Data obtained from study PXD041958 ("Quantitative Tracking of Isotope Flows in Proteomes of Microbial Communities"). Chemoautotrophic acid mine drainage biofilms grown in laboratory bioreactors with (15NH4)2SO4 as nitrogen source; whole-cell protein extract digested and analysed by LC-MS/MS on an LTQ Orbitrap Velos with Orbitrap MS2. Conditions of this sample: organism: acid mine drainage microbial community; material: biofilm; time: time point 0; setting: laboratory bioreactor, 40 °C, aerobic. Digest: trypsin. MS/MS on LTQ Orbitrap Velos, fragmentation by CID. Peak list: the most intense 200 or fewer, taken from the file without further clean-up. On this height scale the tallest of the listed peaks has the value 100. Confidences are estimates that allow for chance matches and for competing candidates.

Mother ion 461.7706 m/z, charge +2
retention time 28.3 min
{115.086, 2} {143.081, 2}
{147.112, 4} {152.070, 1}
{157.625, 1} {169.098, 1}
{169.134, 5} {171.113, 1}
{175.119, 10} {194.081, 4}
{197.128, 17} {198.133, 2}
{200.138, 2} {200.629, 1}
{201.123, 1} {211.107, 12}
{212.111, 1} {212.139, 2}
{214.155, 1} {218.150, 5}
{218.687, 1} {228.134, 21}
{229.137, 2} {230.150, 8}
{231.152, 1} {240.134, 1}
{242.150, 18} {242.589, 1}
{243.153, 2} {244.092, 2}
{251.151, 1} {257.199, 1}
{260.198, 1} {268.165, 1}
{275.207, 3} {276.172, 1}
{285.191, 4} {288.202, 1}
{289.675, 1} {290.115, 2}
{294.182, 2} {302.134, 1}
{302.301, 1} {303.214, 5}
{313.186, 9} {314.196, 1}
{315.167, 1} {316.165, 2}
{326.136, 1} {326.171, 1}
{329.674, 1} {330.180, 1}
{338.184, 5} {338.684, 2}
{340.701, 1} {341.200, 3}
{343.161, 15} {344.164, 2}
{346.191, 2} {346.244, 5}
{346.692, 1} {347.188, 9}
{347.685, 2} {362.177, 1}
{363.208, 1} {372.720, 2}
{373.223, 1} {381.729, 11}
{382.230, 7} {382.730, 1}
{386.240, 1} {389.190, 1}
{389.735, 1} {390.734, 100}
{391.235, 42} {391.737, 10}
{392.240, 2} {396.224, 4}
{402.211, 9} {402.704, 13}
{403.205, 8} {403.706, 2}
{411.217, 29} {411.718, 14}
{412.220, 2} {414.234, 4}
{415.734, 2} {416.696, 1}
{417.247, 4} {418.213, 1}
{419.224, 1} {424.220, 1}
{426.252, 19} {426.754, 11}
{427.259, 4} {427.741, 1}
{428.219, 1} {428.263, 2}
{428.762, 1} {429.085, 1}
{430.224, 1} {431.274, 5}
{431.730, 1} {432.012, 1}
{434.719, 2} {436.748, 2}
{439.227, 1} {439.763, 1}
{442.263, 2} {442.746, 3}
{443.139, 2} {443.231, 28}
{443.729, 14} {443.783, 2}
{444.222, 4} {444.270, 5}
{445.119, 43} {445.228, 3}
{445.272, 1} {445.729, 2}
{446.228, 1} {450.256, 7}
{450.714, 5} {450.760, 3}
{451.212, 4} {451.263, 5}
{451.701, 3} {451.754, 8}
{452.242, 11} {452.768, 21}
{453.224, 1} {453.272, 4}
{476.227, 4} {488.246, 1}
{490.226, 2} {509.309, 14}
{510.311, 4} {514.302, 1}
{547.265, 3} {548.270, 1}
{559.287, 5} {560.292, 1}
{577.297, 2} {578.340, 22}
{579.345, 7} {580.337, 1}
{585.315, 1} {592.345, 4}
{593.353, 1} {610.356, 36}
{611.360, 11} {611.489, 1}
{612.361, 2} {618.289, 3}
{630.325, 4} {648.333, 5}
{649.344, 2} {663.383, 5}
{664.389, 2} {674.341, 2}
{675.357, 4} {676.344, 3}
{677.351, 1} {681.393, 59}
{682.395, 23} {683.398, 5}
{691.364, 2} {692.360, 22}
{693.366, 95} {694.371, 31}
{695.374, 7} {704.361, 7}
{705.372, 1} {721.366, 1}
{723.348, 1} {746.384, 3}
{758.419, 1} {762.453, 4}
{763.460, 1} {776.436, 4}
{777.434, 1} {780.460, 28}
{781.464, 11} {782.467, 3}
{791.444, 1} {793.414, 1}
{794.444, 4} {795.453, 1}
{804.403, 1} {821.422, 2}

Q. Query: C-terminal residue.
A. Lysine [K].

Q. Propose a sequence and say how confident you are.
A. AAVATYAKK (confident)

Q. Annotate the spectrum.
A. 147.112 (y1+), 275.207 (y2+), 346.244 (y3+), 509.309 (y4+), 610.356 (y5+), 681.393 (y6+), 341.200 (y6++), 780.460 (y7+), 390.734 (y7++), 426.252 (y8++), 143.081 (b2+), 242.150 (b3+), 313.186 (b4+), 414.234 (b5+), 577.297 (b6+), 648.333 (b7+), 776.436 (b8+), 257.199 (y2-H2O+), 592.345 (y5-H2O+), 663.383 (y6-H2O+), 762.453 (y7-H2O+), 381.729 (y7-H2O++), 417.247 (y8-H2O++), 396.224 (b5-H2O+), 559.287 (b6-H2O+), 630.325 (b7-H2O+), 758.419 (b8-H2O+), 115.086 (a2+), 214.155 (a3+), 285.191 (a4+), 386.240 (a5+), 452.768 (parent-H2O++), 171.113 (int(AV)), 200.138 (int(AK)), 243.153 (b3+ iso1), 382.230 (y7-H2O++ iso1), 382.730 (y7-H2O++ iso2), 391.235 (y7++ iso1), 391.737 (y7++ iso2), 392.240 (y7++ iso3), 426.754 (y8++ iso1), 427.259 (y8++ iso2), 453.272 (parent-H2O++ iso1), 510.311 (y4+ iso1), 560.292 (b6-H2O+ iso1), 593.353 (y5-H2O+ iso1), 611.360 (y5+ iso1), 612.361 (y5+ iso2), 664.389 (y6-H2O+ iso1), 682.395 (y6+ iso1), 683.398 (y6+ iso2), 763.460 (y7-H2O+ iso1), 777.434 (b8+ iso1), 781.464 (y7+ iso1), 782.467 (y7+ iso2)

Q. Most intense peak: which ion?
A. m/z 390.734 = y7++; the last 7 residues (VATYAKK), charge 2+.